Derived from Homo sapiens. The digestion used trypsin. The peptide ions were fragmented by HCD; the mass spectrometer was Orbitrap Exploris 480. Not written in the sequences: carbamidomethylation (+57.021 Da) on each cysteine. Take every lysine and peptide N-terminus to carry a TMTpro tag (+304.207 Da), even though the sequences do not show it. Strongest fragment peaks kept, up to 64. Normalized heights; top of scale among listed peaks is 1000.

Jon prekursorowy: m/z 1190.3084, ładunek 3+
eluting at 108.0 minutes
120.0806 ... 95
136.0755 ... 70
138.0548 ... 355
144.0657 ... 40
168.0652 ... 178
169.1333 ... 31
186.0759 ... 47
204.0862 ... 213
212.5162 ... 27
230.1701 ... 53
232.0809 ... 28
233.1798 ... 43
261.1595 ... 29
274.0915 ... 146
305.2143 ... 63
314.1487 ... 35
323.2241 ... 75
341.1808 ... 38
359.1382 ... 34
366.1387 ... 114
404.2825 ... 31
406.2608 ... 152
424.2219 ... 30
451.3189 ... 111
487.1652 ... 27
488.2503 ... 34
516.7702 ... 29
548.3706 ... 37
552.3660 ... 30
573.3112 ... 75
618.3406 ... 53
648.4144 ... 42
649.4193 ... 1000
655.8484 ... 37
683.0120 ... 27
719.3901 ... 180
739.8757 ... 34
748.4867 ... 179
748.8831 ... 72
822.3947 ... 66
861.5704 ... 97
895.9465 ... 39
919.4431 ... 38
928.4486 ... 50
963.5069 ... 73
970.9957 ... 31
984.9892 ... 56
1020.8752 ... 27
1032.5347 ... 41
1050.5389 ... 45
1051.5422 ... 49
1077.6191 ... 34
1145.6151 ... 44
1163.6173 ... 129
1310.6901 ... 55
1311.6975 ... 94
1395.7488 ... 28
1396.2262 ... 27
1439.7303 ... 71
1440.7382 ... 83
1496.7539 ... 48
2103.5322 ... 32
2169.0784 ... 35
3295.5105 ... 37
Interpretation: TPDTPFSLFEGM(+15.99)AGTIYFLADLLVPTK
Confidence: 99%
Molecular formula: C155[13C]14H260N30[15N]4O47S
Calculated monoisotopic mass: 3567.9072 Da
Intensity explained: 52%
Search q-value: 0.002
From protein: Glutathione S-transferase LANCL1 (LANCL1, O43813)
Location: 365-391
Taxon: Homo sapiens
Order not shown by the fragments: P2-D3, P5-F6, M12-L22
Ions assigned:
120.0806 ... 95 [Imm-F]
136.0755 ... 70 [Imm-Y]
138.0548 ... 355 [unknown]
144.0657 ... 40 [unknown]
168.0652 ... 178 [unknown]
169.1333 ... 31 [unknown]
186.0759 ... 47 [unknown]
204.0862 ... 213 [unknown]
212.5162 ... 27 [unknown]
230.1701 ... 53 [unknown]
232.0809 ... 28 [unknown]
233.1798 ... 43 [unknown]
261.1595 ... 29 [internal LF]
274.0915 ... 146 [unknown]
305.2143 ... 63 [whole tag]
314.1487 ... 35 [unknown]
323.2241 ... 75 [unknown]
341.1808 ... 38 [unknown]
359.1382 ... 34 [unknown]
366.1387 ... 114 [unknown]
404.2825 ... 31 [unknown]
406.2608 ... 152 [b1]
424.2219 ... 30 [internal IYF]
451.3189 ... 111 [y1]
487.1652 ... 27 [unknown]
488.2503 ... 34 [unknown]
516.7702 ... 29 [unknown]
548.3706 ... 37 [unknown]
552.3660 ... 30 [y2]
573.3112 ... 75 [unknown]
618.3406 ... 53 [b3]
648.4144 ... 42 [unknown]
649.4193 ... 1000 [y3]
655.8484 ... 37 [unknown]
683.0120 ... 27 [unknown]
719.3901 ... 180 [b4]
739.8757 ... 34 [unknown]
748.4867 ... 179 [y4]
748.8831 ... 72 [unknown]
822.3947 ... 66 [unknown]
861.5704 ... 97 [y5]
895.9465 ... 39 [unknown]
919.4431 ... 38 [unknown]
928.4486 ... 50 [unknown]
963.5069 ... 73 [b6]
970.9957 ... 31 [unknown]
984.9892 ... 56 [unknown]
1020.8752 ... 27 [unknown]
1032.5347 ... 41 [b7-H2O]
1050.5389 ... 45 [b7]
1051.5422 ... 49 [b7 isotope]
1077.6191 ... 34 [unknown]
1145.6151 ... 44 [b8-H2O]
1163.6173 ... 129 [b8]
1310.6901 ... 55 [b9]
1311.6975 ... 94 [unknown]
1395.7488 ... 28 [unknown]
1396.2262 ... 27 [unknown]
1439.7303 ... 71 [b10]
1440.7382 ... 83 [b10 isotope]
1496.7539 ... 48 [b11]
2103.5322 ... 32 [unknown]
2169.0784 ... 35 [unknown]
3295.5105 ... 37 [unknown]